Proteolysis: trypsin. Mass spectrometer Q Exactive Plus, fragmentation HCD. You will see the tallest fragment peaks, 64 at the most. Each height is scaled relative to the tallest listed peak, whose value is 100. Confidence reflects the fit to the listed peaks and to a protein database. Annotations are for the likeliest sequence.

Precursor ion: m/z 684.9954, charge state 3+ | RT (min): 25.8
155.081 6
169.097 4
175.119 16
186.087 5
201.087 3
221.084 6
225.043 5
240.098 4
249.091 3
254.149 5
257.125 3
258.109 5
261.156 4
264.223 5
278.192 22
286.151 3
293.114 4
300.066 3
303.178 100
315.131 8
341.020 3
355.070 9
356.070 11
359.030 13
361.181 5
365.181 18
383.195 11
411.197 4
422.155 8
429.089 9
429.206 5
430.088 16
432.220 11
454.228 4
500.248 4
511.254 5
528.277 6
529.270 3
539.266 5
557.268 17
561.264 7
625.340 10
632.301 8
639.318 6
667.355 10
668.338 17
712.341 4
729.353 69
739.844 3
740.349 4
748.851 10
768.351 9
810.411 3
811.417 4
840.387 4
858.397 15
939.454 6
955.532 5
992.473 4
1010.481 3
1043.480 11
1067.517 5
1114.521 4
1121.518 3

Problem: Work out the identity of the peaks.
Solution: 175.119 -> y1, 361.181 -> y3, 432.220 -> y4, 561.264 -> y5, 632.301 -> y6, 729.353 -> y7, 365.181 -> y7++, 858.397 -> y8, 1043.480 -> y10, 1114.521 -> y11, 748.851 -> y15++, 258.109 -> b3, 315.131 -> b4, 557.268 -> b5, 810.411 -> b8, 939.454 -> b9, 1010.481 -> b10, 1067.517 -> b11, 286.151 -> y2-H2O, 840.387 -> y8-H2O, 739.844 -> y15-H2O++, 740.349 -> y15-NH3++, 240.098 -> b3-H2O, 539.266 -> b5-H2O, 992.473 -> b10-H2O, 529.270 -> a5, 155.081 -> int(PG), 169.097 -> int(PA), 186.087 -> int(GQ), 201.087 -> int(AE), 254.149 -> int(PGV), 257.125 -> int(AGQ), 383.195 -> int(PGVE), 454.228 -> int(PGVEA), 500.248 -> int(AEGK[GG]), 511.254 -> int(PGVEAG)

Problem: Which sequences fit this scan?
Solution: GAEGK[GG]PGVEAGQEPAEAGER
Probability: 0.99

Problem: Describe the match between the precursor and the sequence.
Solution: Error +6.6 ppm vs. calculated m/z 684.9909.

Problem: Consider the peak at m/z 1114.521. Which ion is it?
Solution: mz=1114.521; ion=y11; description=the last 11 residues (AGQEPAEAGER), charge 1+